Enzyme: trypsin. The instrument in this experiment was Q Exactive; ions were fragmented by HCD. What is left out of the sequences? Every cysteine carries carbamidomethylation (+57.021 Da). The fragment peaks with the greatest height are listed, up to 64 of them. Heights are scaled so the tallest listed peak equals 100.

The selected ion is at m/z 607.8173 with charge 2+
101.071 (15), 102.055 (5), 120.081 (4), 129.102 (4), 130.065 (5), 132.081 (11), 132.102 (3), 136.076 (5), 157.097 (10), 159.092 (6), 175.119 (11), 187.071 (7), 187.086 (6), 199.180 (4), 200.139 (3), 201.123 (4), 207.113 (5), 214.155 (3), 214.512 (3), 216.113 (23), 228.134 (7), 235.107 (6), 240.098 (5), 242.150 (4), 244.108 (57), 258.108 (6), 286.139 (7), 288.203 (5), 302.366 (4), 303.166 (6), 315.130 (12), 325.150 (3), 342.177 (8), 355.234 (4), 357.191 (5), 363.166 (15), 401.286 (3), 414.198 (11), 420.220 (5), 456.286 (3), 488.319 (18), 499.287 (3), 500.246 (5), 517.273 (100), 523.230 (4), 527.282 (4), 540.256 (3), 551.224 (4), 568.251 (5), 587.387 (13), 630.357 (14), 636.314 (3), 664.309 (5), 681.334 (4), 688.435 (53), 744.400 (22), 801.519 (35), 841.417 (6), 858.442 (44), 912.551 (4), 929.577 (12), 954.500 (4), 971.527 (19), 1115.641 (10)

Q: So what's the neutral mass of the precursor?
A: Computed: 1213.620 Da. Method: (m/z − 1.00728) × 2.

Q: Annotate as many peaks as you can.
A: y1 +R (175.119); y4 +GST (420.220); y5 +P (517.273); y6 +L (630.357); y7 +N (744.400); y8 +N (858.442); y9 +L (971.527); b2 +GW (244.108); b3 +L (357.191); y5-NH3 (500.246); y8-NH3 (841.417); y9-NH3 (954.500); b5-NH3 (568.251); b6-NH3 (681.334); a2 (216.113); internal LN-CO (200.139); internal LN (228.134); internal LNN (342.177); immonium W (159.092)

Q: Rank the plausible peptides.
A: GWLNNLPGSTR, 0.99

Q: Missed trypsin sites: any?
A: Zero.

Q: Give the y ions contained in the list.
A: y1, y4, y5, y6, y7, y8 and y9.

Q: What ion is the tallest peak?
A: Ion: y5. m/z: 517.273. Corresponds to the last 5 residues (PGSTR), charge 1+.

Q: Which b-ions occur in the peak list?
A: b2 and b3.